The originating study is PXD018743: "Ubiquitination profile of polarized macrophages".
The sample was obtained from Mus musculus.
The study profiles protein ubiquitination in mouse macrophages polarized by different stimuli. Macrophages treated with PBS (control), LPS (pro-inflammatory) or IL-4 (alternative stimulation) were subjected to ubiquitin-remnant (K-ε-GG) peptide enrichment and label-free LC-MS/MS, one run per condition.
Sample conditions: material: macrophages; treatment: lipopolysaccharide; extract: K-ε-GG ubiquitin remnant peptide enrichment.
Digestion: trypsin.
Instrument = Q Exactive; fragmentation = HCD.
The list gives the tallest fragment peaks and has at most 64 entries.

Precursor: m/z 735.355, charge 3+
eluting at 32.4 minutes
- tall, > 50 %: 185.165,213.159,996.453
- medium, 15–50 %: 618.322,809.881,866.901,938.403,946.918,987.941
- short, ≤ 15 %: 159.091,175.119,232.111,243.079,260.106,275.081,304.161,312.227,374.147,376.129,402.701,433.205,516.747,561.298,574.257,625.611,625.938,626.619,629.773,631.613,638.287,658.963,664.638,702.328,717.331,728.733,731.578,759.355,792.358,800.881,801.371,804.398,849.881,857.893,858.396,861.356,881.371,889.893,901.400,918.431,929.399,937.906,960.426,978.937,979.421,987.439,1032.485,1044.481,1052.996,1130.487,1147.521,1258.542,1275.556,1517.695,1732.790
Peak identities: 159.09 [immonium W], 175.12 [y1], 185.17 [a2], 213.16 [b2], 232.11 [int. VC(cam)-CO], 260.11 [int. VC(cam)], 275.08 [int. C(cam)N], 304.16 [y2], 312.23 [b3], 374.15 [int. VC(cam)N], 376.13 [int. C(cam)NT], 402.70 [y6^2], 433.21 [y3], 516.75 [y8^2], 561.30 [y4], 574.26 [y9^2], 618.32 [y5], 629.77 [y10-NH3^2], 631.61 [y14^3], 638.29 [y10^2], 664.64 [y15^3], 702.33 [y16^3], 759.36 [y11^2], 800.88 [y12-H2O^2], 801.37 [y12-NH3^2], 804.40 [y6], 809.88 [y12^2], 857.89 [y13-H2O^2], 858.40 [y13-NH3^2], 866.90 [y13^2], 918.43 [y7], 937.91 [y14-H2O^2], 938.40 [y14-NH3^2], 946.92 [y14^2], 987.44 [y15-H2O^2], 987.94 [y15-NH3^2], 996.45 [y15^2], 1032.49 [y8], 1044.48 [y16-NH3^2], 1053.00 [y16^2], 1130.49 [y9-NH3], 1147.52 [y9], 1258.54 [y10-NH3], 1275.56 [y10], 1517.70 [y11], 1732.79 [y13]
Sequence: VIVC(cam)NTK(gg)QDNNWGKEER [99%]
Elemental formula: C91H146N30O32S; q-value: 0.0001; Organism: Mus musculus